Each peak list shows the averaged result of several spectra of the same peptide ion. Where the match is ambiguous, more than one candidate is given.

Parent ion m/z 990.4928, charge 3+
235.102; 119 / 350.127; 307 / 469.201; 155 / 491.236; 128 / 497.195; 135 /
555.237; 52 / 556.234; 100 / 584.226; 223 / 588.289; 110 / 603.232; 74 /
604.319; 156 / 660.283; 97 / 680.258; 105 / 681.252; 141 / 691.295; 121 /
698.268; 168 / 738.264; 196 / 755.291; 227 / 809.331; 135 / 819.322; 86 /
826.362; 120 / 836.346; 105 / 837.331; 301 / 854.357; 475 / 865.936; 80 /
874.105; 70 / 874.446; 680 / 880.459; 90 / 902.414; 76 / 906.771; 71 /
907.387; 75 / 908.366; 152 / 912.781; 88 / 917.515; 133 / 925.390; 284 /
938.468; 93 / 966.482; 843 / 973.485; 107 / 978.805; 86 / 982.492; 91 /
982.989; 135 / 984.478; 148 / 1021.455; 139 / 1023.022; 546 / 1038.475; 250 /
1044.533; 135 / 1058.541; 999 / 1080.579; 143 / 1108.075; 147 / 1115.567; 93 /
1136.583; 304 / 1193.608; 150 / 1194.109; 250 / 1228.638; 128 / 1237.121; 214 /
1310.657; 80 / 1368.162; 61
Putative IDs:
1. AYDFSNGVAIGDGFVEVLAATQRPGTEGK (confidence 0.99)
Mods: none | Bonds covered: 16 of 28 | Order taken from the database: A1-Y2, G11-D12, G13-V17, T21-R23, G25-K29
Peak labels: 235.102 b2; 350.127 b3; 469.201 a4; 491.236 y5; 497.195 b4; 556.234 a5; 584.226 b5; 588.289 y6; 680.258 b6-H2O; 698.268 b6; 738.264 b7-NH3; 755.291 b7; 826.362 a8; 836.346 b8-H2O; 837.331 b8-NH3; 854.357 b8; 874.105 y26^3; 880.459 y17^2; 907.387 b9-H2O; 908.366 b9-NH3; 925.390 b9; 966.482 y19^2; 973.485 y9; 984.478 precursor-H2O^3; 1021.455 b10-NH3; 1023.022 y20^2; 1038.475 b10; 1044.533 y10; 1058.541 y21^2; 1108.075 y22^2; 1115.567 y11; 1136.583 y23^2; 1193.608 y24^2; 1194.109 y24^2 iso1; 1228.638 y12; 1237.121 y25^2; 1310.657 y26^2; 1368.162 y27^2

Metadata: The sample comes from Zea mays. Frag. method: CID.